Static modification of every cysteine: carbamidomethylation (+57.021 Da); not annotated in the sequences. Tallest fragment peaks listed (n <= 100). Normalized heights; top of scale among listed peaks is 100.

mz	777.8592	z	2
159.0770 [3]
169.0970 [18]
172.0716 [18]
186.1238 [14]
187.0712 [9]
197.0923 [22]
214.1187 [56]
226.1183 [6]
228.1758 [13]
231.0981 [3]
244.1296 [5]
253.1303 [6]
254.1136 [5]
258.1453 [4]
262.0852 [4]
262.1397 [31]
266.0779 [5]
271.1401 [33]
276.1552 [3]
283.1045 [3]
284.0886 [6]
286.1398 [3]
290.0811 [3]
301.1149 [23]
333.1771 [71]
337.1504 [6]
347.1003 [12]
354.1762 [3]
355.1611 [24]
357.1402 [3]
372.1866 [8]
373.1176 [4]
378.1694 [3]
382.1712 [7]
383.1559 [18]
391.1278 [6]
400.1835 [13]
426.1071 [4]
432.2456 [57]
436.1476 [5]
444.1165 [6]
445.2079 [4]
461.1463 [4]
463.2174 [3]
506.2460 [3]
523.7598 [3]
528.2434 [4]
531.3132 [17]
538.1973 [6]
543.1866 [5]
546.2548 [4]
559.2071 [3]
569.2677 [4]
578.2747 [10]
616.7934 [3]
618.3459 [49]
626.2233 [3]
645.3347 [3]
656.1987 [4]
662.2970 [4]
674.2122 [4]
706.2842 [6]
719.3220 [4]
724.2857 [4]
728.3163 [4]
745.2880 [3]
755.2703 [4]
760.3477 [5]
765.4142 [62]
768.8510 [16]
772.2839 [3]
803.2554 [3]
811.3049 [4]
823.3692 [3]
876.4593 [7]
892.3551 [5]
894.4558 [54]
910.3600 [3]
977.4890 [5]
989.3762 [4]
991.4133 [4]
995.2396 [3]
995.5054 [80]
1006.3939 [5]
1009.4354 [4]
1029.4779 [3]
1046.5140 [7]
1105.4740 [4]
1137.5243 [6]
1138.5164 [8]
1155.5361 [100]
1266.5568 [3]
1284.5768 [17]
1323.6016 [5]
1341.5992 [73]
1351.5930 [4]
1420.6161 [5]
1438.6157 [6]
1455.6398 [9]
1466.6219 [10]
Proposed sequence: VNGECTEFSVVADK (99%)
Modifications: only the fixed ones | Calculated monoisotopic mass: 1553.7032 Da | Intensity explained: 80% | Bonds covered: 12 of 13 | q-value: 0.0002 | Observed mass: 1553.704 Da | Residues whose order the peaks leave open: D13-K14
Marked peaks:
y2	262.1397
y3	333.1771
y4	432.2456
y5	531.3132
y6	618.3459
y7	765.4142
y8	894.4558
y9	995.5054
y10	1155.5361
y10++	578.2747
y11	1284.5768
y12	1341.5992
y13	1455.6398
b2	214.1187
b3	271.1401
b4	400.1835
y2-H2O	244.1296
y9-H2O	977.4890
y10-H2O	1137.5243
y10-NH3	1138.5164
y10-H2O++	569.2677
y11-H2O	1266.5568
y12-H2O++	662.2970
y13-NH3	1438.6157
y13-H2O++	719.3220
b2-NH3	197.0923
b3-H2O	253.1303
b3-NH3	254.1136
b4-H2O	382.1712
b4-NH3	383.1559
b5-NH3	543.1866
b9-H2O	1006.3939
a2	186.1238
a4	372.1866
parent-H2O++	768.8510
int. GE-CO	159.0770
int. NG	172.0716
int. GE	187.0712
int. TE	231.0981
int. CT	262.0852
int. NGE-H2O	283.1045
int. VAD	286.1398
int. EC	290.0811
int. NGE	301.1149
int. GEC	347.1003
int. ECT-H2O	373.1176
int. ECT	391.1278
int. NGEC	461.1463
int. EFSV	463.2174
int. CTEF	538.1973

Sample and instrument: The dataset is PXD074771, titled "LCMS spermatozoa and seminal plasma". Species of origin: Equus caballus. Sample details: material: spermatozoa (semen pellet). Peptides were produced with trypsin as the protease. These are HCD spectra acquired on Q Exactive HF.